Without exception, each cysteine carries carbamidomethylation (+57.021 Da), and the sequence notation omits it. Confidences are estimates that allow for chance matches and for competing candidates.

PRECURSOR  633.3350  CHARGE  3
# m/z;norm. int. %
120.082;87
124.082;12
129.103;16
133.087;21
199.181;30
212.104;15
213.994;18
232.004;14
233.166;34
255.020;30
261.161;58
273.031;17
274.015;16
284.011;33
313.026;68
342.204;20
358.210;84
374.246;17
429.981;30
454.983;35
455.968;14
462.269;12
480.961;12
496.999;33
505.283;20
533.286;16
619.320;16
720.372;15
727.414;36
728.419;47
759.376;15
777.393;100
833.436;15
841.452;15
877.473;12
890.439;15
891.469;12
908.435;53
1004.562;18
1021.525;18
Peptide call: ILDLSSTFLMGTNFPNK
Estimated confidence: 0.99
Modified residues: none
Chemical formula: C86H136N20O26S
Monoisotopic mass: 1896.9655 Da
Mass error: +9.3 ppm
Matched intensity: 49%
Bonds covered: 9 of 16
Protein: Mitochondrial intermediate peptidase (MIPEP, Q99797)
Position in protein: 212-228
Species: Homo sapiens
Precursor neutral mass: 1896.983 Da
Fragment matches: 261.16 y2 | 358.21 y3 | 505.28 y4 | 619.32 y5 | 720.37 y6 | 777.39 y7 | 908.44 y8 | 1021.53 y9 | 342.20 b3 | 877.47 b8 | 129.10 y1-H2O | 759.38 y7-H2O | 199.18 a2 | 212.10 internal PN | 120.08 immonium F

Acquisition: Species sampled: Homo sapiens. Digestion was done with trypsin. Fragmentation technique: HCD.